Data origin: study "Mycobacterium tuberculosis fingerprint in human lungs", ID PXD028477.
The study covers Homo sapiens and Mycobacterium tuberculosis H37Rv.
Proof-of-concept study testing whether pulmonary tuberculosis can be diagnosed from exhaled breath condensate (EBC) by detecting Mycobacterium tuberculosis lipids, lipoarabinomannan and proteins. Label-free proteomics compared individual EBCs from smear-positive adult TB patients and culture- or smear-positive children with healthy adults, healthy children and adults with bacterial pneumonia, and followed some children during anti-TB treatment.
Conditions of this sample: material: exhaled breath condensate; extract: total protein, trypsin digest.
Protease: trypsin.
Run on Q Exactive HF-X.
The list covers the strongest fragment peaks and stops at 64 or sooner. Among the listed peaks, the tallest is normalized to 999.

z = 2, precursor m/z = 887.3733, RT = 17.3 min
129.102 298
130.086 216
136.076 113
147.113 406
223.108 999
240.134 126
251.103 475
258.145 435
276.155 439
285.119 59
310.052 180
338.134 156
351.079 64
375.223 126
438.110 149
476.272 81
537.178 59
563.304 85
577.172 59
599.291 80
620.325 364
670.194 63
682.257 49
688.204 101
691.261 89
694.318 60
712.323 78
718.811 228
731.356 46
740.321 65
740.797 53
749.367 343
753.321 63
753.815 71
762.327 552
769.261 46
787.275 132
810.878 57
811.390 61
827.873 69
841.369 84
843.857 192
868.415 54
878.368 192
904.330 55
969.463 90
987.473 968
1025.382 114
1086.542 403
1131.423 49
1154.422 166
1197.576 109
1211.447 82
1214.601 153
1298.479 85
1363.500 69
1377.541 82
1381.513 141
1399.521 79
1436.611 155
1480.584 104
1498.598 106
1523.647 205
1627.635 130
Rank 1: SYSC[Cysteinyl]QVTHEGSTVEK, strong, 90%
Matched intensity: 91%; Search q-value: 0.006; Stretches of unproven order: T7-H8
What each peak is: 129.102 (y1-H2O) | 130.086 (y1-NH3) | 136.076 (Imm-Y) | 147.113 (y1) | 223.108 (a2) | 251.103 (b2) | 258.145 (y2-H2O) | 276.155 (y2) | 310.052 (internal SC[Cysteinyl]) | 338.134 (b3) | 351.079 (internal C[Cysteinyl]Q) | 375.223 (y3) | 438.110 (internal SC[Cysteinyl]Q) | 476.272 (y4) | 537.178 (internal SC[Cysteinyl]QV) | 563.304 (y5) | 599.291 (y11-NH3^2) | 620.325 (y6) | 670.194 (b5-H2O) | 688.204 (b5) | 691.261 (b12-H2O^2) | 718.811 (y12^2) | 731.356 (y7-H2O) | 740.797 (b13-H2O^2) | 749.367 (y7) | 753.321 (y13-H2O^2) | 753.815 (y13-NH3^2) | 762.327 (y13^2) | 769.261 (b6-H2O) | 787.275 (b6) | 843.857 (y14^2) | 868.415 (y8-H2O) | 878.368 (p-H2O^2) | 969.463 (y9-H2O) | 987.473 (y9) | 1025.382 (b8) | 1086.542 (y10) | 1154.422 (b9) | 1197.576 (y11-NH3) | 1211.447 (b10) | 1214.601 (y11) | 1298.479 (b11) | 1381.513 (b12-H2O) | 1399.521 (b12) | 1436.611 (y12) | 1480.584 (b13-H2O) | 1498.598 (b13) | 1523.647 (y13) | 1627.635 (b14)